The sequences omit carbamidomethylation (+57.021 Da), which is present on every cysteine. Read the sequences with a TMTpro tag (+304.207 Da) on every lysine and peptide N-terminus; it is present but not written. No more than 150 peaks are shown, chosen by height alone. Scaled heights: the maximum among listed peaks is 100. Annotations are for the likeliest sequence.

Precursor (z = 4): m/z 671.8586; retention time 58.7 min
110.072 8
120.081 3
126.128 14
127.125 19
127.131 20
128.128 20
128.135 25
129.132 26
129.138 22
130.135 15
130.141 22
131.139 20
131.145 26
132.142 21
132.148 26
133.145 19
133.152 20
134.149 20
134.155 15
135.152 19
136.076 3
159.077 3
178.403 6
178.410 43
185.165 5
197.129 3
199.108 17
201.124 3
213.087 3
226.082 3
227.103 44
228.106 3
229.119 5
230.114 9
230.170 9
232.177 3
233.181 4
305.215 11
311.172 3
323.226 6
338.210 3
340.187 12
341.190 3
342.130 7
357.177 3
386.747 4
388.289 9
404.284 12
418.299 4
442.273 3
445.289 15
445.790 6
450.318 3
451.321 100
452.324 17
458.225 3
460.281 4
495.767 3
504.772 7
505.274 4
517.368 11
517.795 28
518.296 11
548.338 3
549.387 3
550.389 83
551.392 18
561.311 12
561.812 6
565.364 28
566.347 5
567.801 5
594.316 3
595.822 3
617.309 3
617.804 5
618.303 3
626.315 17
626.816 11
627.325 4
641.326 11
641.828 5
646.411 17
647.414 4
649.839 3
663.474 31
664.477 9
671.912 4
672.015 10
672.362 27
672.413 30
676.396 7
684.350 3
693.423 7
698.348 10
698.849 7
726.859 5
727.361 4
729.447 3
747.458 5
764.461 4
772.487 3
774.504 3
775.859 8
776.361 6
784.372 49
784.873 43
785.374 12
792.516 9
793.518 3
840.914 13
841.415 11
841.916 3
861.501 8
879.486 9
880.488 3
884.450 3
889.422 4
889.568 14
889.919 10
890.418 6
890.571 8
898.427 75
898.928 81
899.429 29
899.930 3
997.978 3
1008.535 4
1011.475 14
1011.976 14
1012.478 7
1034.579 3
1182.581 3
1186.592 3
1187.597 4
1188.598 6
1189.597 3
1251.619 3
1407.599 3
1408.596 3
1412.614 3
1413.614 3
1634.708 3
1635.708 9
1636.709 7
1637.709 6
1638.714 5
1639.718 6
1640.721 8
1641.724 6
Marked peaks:
  451.321 y1 +K
  565.364 y2 +N
  693.423 y3 +Q
  764.461 y4 +A
  879.486 y5 +D
  404.284 b1 +V
  517.368 b2 +L
  646.411 b3 +E
  747.458 b4 +T
  861.501 b5 +N
  1008.535 b6 +M(+15.99)
  1251.619 b8 +NE
  548.338 y2-NH3
  676.396 y3-NH3
  729.447 b4-H2O
  357.177 internal-NEI
  458.225 internal-LETN
  305.215 whole tag
  126.128 reporter ion
  127.125 reporter ion
  127.131 reporter ion
  128.128 reporter ion
  128.135 reporter ion
  129.132 reporter ion
  129.138 reporter ion
  130.135 reporter ion
  130.141 reporter ion
  131.139 reporter ion
  131.145 reporter ion
  132.142 reporter ion
  132.148 reporter ion
  133.145 reporter ion
  133.152 reporter ion
  134.149 reporter ion
  134.155 reporter ion
  135.152 reporter ion
  452.324 y1 iso1
  647.414 b3 iso1
  880.488 y5 iso1
Candidate: VLETNM(+15.99)NEIVTQIDAQNK
Probability: 90%
Close rivals: none
Formula: C102[13C]14H196N26[15N]4O39S
Calculated monoisotopic mass: 2683.4348 Da
Mass error: -11.0 ppm
Share of listed intensity explained: 35%
Bonds covered: 12 of 17
Organism: Homo sapiens
Peptide ends: one end was not made by the enzyme
Residues whose order the peaks leave open: N7-E8, I9-I13

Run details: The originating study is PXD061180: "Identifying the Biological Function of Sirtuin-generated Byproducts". The sample analysed here came from Homo sapiens. The sample: strain: HCT116; material: cell lysate; extract: soluble fraction after 48-58 °C heat gradient; multiplexed treatments: water control, O-acetyl-ADP-ribose, ADP-ribose, nicotinamide, NAD, AMP (1 mM each). Cleavage enzyme: trypsin. Fragment spectra were generated by HCD and measured on Orbitrap Fusion Lumos.